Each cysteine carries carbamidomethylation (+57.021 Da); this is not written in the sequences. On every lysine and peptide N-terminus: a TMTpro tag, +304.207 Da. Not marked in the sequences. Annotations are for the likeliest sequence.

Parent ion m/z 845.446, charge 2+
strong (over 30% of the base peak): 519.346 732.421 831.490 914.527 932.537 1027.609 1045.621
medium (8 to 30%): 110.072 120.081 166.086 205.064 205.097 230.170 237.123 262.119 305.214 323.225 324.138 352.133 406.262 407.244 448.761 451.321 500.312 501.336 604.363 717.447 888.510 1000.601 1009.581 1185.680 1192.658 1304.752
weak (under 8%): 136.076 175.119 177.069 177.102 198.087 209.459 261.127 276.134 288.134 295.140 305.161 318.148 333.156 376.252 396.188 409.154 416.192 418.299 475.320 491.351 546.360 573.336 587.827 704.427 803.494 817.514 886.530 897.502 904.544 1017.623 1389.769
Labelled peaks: 166.086 is y1 | 237.123 is y2 | 406.262 is b1 | 519.346 is b2 | 717.447 is b4 | 831.490 is b5 | 932.537 is b6 | 1045.621 is b7 | 1192.658 is b8 | 276.134 is y3-H2O | 501.336 is b2-H2O | 914.527 is b6-H2O | 1027.609 is b7-H2O | 1185.680 is b9-CH4SO | 1389.769 is b11-CH4SO | 491.351 is a2 | 803.494 is a5 | 904.544 is a6 | 1017.623 is a7 | 177.069 is internal-M[Oxidation]G-CO | 177.102 is internal-GF-CO | 205.064 is internal-M[Oxidation]G | 205.097 is internal-GF | 261.127 is internal-LM[Oxidation] | 262.119 is internal-GFG | 318.148 is internal-LM[Oxidation]G | 333.156 is internal-GFGA | 352.133 is internal-M[Oxidation]GF | 409.154 is internal-M[Oxidation]GFG | 120.081 is Imm-F | 305.214 is whole tag
Sequences that fit:
* TLPTNTLM[Oxidation]GFGAF, 0.99
Modified residues: oxidation on M8
Elemental formula: C71[13C]7H121N15[15N]2O22S
Calculated mass: 1688.8768 Da
Explained intensity: 68%
Backbone bonds with an ion: 9 of 12
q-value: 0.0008
Protein match: Long-chain-fatty-acid--CoA ligase (ACSL1, A0A9F2QTX3)
Residues: 24-36
Protein's organism: Python bivittatus
Measured neutral mass: 1688.877 Da

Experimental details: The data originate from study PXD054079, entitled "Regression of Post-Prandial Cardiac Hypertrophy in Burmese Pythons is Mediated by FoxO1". The sample was taken from Python bivittatus. Sample conditions: material: heart ventricle tissue; mixed: pooled feeding timepoints (TMT multiplex). Proteolytic enzyme: trypsin. Spectra from Q Exactive HF-X. Where isotope peaks gave a fragment's charge, it was converted to its singly charged m/z.